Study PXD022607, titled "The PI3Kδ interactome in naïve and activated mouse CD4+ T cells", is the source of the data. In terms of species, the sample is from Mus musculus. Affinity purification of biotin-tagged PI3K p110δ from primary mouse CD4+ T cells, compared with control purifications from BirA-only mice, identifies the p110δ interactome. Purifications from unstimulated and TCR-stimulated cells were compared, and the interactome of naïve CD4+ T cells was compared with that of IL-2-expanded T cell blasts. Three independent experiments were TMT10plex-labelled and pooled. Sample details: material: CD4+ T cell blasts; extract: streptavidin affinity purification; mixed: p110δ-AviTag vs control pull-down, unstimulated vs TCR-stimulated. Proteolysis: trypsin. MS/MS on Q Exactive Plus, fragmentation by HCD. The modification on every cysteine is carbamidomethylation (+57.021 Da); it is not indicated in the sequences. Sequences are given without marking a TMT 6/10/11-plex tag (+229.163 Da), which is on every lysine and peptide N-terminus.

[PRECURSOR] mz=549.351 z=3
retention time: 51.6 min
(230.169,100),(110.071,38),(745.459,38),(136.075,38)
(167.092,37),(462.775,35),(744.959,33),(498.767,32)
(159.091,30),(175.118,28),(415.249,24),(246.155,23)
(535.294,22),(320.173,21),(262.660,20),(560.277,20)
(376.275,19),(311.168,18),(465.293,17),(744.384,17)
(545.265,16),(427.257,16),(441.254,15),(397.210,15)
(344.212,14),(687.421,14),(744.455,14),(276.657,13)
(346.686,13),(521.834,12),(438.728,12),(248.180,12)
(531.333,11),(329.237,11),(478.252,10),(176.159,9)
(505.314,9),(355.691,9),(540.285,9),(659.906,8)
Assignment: VNKELVEK (90%)
Mods: only the fixed ones | Formula: C66[13C]12H135N14[15N]3O20 | Calculated monoisotopic mass: 1645.0383 Da | Intensity explained: 23% | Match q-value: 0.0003 | Order taken from the database: N2-E4
Peak identities:
(230.169,100) whole tag,(110.071,38) ?,(745.459,38) ?,(136.075,38) ?
(167.092,37) ?,(462.775,35) ?,(744.959,33) ?,(498.767,32) ?
(159.091,30) ?,(175.118,28) ?,(415.249,24) y5-NH3++,(246.155,23) ?
(535.294,22) ?,(320.173,21) ?,(262.660,20) ?,(560.277,20) ?
(376.275,19) y1+,(311.168,18) ?,(465.293,17) b4++,(744.384,17) ?
(545.265,16) ?,(427.257,16) ?,(441.254,15) ?,(397.210,15) ?
(344.212,14) ?,(687.421,14) ?,(744.455,14) ?,(276.657,13) ?
(346.686,13) ?,(521.834,12) b5++,(438.728,12) ?,(248.180,12) ?
(531.333,11) ?,(329.237,11) b1+,(478.252,10) ?,(176.159,9) ?
(505.314,9) y2+,(355.691,9) ?,(540.285,9) ?,(659.906,8) ?